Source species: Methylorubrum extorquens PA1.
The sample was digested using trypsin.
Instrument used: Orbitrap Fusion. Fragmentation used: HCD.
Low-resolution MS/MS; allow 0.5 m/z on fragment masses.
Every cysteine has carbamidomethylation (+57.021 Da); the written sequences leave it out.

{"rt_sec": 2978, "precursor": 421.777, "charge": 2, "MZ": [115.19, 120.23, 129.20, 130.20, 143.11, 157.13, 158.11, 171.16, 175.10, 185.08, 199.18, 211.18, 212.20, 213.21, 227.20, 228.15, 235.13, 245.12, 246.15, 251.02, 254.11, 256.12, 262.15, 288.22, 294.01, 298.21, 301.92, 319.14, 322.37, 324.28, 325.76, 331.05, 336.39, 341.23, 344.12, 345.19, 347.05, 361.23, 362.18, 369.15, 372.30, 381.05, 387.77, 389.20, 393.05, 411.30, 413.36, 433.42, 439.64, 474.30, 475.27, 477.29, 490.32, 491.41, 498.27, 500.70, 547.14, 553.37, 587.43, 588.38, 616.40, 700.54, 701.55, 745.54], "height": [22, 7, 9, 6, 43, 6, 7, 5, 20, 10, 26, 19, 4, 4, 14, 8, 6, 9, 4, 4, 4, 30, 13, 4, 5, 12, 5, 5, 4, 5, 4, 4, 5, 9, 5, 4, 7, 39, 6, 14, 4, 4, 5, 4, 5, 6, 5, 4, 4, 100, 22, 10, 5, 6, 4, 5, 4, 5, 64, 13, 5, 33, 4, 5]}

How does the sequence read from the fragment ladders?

Given a precursor m/z of 421.777 and a charge of 2+, the neutral mass equals 841.539 Da.

Stepping through the y ions from the C-terminus, beginning from water plus a proton (19.018):
y1 175.10: +156.08 = R
y2 262.15: +87.05 = S
y3 361.23: +99.08 = V
y4 474.30: +113.07 = L/I
y5 587.43: +113.13 = L/I
y6 700.54: +113.11 = L/I
Gap between the last y ion and the whole peptide (MH+): 142.01 = maybe A + A

Beginning at a proton (1.007), read the b ions from the N-terminus:
b2 143.11: +142.10 = maybe A + A
b3 256.12: +113.01 = L/I
b4 369.15: +113.03 = L/I

The steps fix (142.10 Da)LLLVSR, where a mass stands for residues that they leave open. Read L as L or I.

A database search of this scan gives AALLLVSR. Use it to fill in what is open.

142.10 = AA (calculated 142.074)
The whole peptide comes to 841.539 Da, against 841.539 measured.

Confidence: 0.99
Labelled peaks: 115.19: a2 | 143.11: b2 | 157.13: y1-H2O | 158.11: y1-NH3 | 175.10: y1 | 245.12: y2-NH3 | 256.12: b3 | 262.15: y2 | 341.23: a4 | 361.23: y3 | 362.18: y3 13C | 369.15: b4 | 474.30: y4 | 475.27: y4 13C | 553.37: a6 | 587.43: y5 | 588.38: y5 13C | 700.54: y6 | 701.55: y6 13C